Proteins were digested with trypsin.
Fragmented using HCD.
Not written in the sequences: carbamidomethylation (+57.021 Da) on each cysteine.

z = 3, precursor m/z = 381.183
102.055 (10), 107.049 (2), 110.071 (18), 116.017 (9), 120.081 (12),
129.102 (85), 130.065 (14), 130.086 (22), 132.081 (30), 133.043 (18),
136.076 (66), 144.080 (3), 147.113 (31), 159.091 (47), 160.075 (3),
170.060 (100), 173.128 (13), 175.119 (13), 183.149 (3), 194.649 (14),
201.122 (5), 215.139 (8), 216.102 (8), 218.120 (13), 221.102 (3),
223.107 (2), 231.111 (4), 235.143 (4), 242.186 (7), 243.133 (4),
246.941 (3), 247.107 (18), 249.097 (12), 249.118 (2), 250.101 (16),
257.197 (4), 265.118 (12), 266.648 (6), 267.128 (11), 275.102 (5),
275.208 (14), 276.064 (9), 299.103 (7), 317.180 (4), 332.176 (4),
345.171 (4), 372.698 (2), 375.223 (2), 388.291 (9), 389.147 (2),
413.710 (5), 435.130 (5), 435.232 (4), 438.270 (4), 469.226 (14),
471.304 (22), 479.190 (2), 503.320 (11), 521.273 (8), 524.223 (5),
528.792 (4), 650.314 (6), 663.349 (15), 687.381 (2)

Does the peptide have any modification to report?
Yes, this peptide carries deamidation on N5.

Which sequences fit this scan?
WEYCN[+0.9840]LKK
Match probability: 99%

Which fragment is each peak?
129.10 [y1-H2O] | 136.08 [imm Y] | 159.09 [imm W] | 147.11 [y1] | 130.09 [y1-NH3] | 133.04 [imm C(cam)] | 663.35 [y5] | 275.21 [y2] | 194.65 [y3^2] | 469.23 [y7-H2O^2] | 503.32 [y4] | 102.06 [imm E] | 388.29 [y3] | 413.71 [y6^2] | 332.18 [y5^2] | 257.20 [y2-H2O] | 389.15 [internal-CN[+0.9840]L] | 479.19 [b3]

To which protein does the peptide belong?
Plasminogen (PLG, P00747), residues 446 to 453.